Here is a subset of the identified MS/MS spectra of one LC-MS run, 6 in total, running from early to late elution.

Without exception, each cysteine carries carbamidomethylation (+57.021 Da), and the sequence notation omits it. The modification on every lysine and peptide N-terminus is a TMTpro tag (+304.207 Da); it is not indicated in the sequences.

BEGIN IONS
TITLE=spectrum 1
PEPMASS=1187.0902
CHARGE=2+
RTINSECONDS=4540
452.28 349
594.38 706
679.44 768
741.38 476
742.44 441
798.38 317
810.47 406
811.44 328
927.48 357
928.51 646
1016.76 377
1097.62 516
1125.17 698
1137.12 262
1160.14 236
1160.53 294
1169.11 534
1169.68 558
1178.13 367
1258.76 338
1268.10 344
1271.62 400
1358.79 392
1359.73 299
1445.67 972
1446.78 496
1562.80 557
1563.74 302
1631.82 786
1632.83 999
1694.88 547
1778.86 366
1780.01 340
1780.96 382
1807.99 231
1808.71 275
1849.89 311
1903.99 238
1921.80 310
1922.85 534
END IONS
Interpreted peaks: 679.44 (y3 +NNK), 810.47 (y4 +M), 1097.62 (y7 +GTE), 1271.62 (y9 +SS), 1358.79 (y10 +S), 1445.67 (y11 +S), 1631.82 (y13 +GE), 1778.86 (y14 +F), 1849.89 (y15 +A), 452.28 (b1 +F), 594.38 (b3 +AA), 741.38 (b4 +F), 798.38 (b5 +G), 927.48 (b6 +E), 1562.80 (b13), 1807.99 (b15 +MN), 1921.80 (b16 +N), 1160.53 (a9), 1903.99 (b16-H2O or y16-NH3), 1359.73 (y10+i), 1446.78 (y11+i), 1563.74 (b13+i), 1780.01 (y14+i)
Interpretation: FAAFGESSSSGTEMNNK as its M+1 isotope, probability 0.99
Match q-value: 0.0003; Precursor neutral mass: 2372.166 Da (M+1 peak); Order taken from the database: G11-E13

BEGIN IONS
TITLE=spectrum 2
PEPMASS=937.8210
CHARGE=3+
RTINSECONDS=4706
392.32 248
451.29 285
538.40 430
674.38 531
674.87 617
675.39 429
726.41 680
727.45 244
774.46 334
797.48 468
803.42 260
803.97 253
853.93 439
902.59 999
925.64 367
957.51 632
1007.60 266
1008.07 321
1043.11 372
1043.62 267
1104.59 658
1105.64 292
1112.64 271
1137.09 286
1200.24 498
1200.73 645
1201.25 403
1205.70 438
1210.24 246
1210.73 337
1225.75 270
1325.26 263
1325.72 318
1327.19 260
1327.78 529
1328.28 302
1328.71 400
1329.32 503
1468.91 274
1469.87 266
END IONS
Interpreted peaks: 451.29 (y1 +K), 538.40 (y2 +S), 726.41 (y4 +GM), 797.48 (y5 +A), 957.51 (y6 +C), 1104.59 (y7 +F), 1205.70 (y8 +T), 1210.24 (y19²⁺), 392.32 (b1 +S), 774.46 (b5), 902.59 (b6 +Q), 1112.64 (b8 +PI), 1225.75 (b9 +L), 1468.91 (b11 +NE), 803.42 (b12²⁺ +H), 853.93 (b13²⁺ +T), 1007.60 (b15²⁺ +FC), 1043.11 (b16²⁺ +A), 1137.09 (b18²⁺ +GM), 727.45 (y4+i), 1105.64 (y7+i), 1469.87 (b11+i)
Interpretation: SPVGEQPILNEHTFCAGMSK as its M+1 isotope, probability 0.90
Precursor neutral mass: 2810.441 Da (M+1 peak); Order taken from the database: P2-E5, P7-I8, N10-E11, G17-M18

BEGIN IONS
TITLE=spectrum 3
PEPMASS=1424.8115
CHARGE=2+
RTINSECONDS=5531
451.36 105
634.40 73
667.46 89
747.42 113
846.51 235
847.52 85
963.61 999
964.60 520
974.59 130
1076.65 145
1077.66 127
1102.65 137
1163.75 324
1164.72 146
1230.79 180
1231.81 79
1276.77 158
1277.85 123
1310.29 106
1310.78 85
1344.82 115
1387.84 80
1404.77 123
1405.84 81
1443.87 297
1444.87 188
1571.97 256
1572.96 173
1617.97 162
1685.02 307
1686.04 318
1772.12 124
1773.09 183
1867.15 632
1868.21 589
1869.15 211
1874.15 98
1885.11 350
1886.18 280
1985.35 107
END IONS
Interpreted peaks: 451.36 (y1 +K), 667.46 (y3 +TD), 963.61 (y6 +PQA), 1076.65 (y7 +L), 1163.75 (y8 +S), 1276.77 (y9 +L), 1404.77 (y10 +Q), 1617.97 (y12 +NV), 1874.15 (y14 +QQ), 634.40 (b3 +SIE), 747.42 (b4 +L), 846.51 (b5 +V), 974.59 (b6 +Q), 1102.65 (b7 +Q), 1230.79 (b8 +Q), 1344.82 (b9 +N), 1443.87 (b10 +V), 1571.97 (b11 +Q), 1685.02 (b12 +L), 1772.12 (b13 +S), 1885.11 (b14 +L), 1387.84 (y10-NH3), 1867.15 (b14-H2O), 847.52 (b5+i), 964.60 (y6+i), 1164.72 (y8+i), 1231.81 (b8+i), 1277.85 (y9+i), 1405.84 (y10+i), 1444.87 (b10+i), 1572.96 (b11+i), 1686.04 (b12+i), 1868.21 (b14-H2O+i), 1886.18 (b14+i)
Interpretation: SIELVQQQNVQLSLPQATDK as its M+1 isotope, probability 0.99
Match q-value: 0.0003; Precursor neutral mass: 2847.608 Da (M+1 peak); Order taken from the database: S1-E3, P15-A17, T18-D19

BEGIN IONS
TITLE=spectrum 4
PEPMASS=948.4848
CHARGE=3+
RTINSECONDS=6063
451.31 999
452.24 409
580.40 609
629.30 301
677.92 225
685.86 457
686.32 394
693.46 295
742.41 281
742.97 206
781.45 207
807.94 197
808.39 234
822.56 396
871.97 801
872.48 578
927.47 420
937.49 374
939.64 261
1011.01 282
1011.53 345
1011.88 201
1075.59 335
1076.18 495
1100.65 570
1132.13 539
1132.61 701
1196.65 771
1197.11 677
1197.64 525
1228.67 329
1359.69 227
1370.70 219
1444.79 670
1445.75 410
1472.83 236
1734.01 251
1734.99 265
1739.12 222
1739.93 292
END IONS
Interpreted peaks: 451.31 (y1 +K), 580.40 (y2 +E), 693.46 (y3 +L), 822.56 (y4 +E), 937.49 (y5 +D), 1100.65 (y6 +Y), 1228.67 (y7 +Q), 1359.69 (y8 +M), 1472.83 (y9 +L), 629.30 (b7²⁺), 1370.70 (b8 +L), 685.86 (b8²⁺), 742.41 (b9²⁺ +L), 808.39 (b10²⁺ +M), 871.97 (b11²⁺ +Q), 1011.01 (b13²⁺ +YD), 1075.59 (b14²⁺ +E), 1132.13 (b15²⁺ +L), 1196.65 (b16²⁺ +E), 939.64 (y12-H2O²⁺), 452.24 (y1+i)
Interpretation: CVTEH[Oxidation]YFLLMQYDELEK as its M+1 isotope, probability 0.98
Precursor neutral mass: 2842.433 Da (M+1 peak); Order taken from the database: C1-F7

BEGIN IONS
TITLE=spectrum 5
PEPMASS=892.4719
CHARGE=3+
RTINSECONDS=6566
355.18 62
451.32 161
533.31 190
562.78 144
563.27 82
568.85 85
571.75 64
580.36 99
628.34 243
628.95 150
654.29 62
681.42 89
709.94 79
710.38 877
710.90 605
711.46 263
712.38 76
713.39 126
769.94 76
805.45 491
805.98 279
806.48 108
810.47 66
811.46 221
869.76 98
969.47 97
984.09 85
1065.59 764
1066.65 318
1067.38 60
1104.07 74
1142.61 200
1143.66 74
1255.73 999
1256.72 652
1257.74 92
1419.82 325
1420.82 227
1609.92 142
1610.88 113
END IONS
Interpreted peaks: 451.32 (y1 +K), 580.36 (y2 +E), 681.42 (y3 +T), 810.47 (y4 +E), 1065.59 (y7 +PSA), 533.31 (y7²⁺), 568.85 (y8²⁺ +A), 1419.82 (y10 +PW), 710.38 (y10²⁺), 811.46 (b4), 1142.61 (b7 +PSF), 571.75 (b7²⁺), 1255.73 (b8 +I), 628.34 (b8²⁺), 769.94 (b10²⁺ +PW), 1609.92 (b11 +A), 805.45 (b11²⁺), 563.27 (y2-NH3), 1066.65 (y7+i), 1143.66 (b7+i), 1256.72 (b8+i), 1420.82 (y10+i), 1610.88 (b11+i)
Interpretation: TEEFPSFIPWAPSAETEK as its M+1 isotope, probability 0.99
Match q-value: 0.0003; Precursor neutral mass: 2674.394 Da (M+1 peak); Order taken from the database: T1-F4, P5-F7, P9-W10, P12-A14

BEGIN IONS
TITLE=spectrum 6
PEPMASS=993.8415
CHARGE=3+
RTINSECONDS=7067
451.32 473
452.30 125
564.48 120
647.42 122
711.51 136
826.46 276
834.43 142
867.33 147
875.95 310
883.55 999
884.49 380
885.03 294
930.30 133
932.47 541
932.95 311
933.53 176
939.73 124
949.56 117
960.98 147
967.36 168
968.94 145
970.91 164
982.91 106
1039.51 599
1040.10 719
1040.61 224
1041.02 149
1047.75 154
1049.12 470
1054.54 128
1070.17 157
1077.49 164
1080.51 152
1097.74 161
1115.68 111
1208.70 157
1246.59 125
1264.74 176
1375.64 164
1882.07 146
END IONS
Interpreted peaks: 451.32 (y1 +K), 564.48 (y2 +I), 711.51 (y3 +M[Oxidation]), 826.46 (y4 +D), 883.55 (y5 +G), 1097.74 (y7 +TL), 867.33 (y12²⁺), 932.47 (y13²⁺ +M), 1246.59 (b8), 1375.64 (b9 +E), 834.43 (b11²⁺ +YE), 885.03 (b12²⁺ +T), 1077.49 (b16²⁺), 1264.74 (b19²⁺ +DM[Oxidation]I), 1080.51 (y7-NH3), 875.95 (b12-H2O²⁺), 982.91 (b14-H2O²⁺), 1039.51 (b15-H2O²⁺), 452.30 (y1+i), 884.49 (y5+i)
Interpretation: SWTATTYMEYETLTLGDM[Oxidation]IK as its M+1 isotope, probability 0.90
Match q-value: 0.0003; Precursor neutral mass: 2978.503 Da (M+1 peak); Order taken from the database: S1-Y7, Y10-E11, T14-L15

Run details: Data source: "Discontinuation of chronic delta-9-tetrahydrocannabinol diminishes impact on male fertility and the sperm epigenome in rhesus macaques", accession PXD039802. Species of origin: Macaca mulatta. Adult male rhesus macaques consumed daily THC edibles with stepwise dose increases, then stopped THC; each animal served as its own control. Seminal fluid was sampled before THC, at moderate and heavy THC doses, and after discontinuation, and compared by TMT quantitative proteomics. Sample details: run type: fraction series; material: seminal fluid; mixed conditions: pre-THC, moderate THC, heavy THC and post-discontinuation samples plus pooled reference. Digestion was done with trypsin. Data acquired on Orbitrap Fusion. Fragment masses are of low resolution, good to about 0.5 m/z.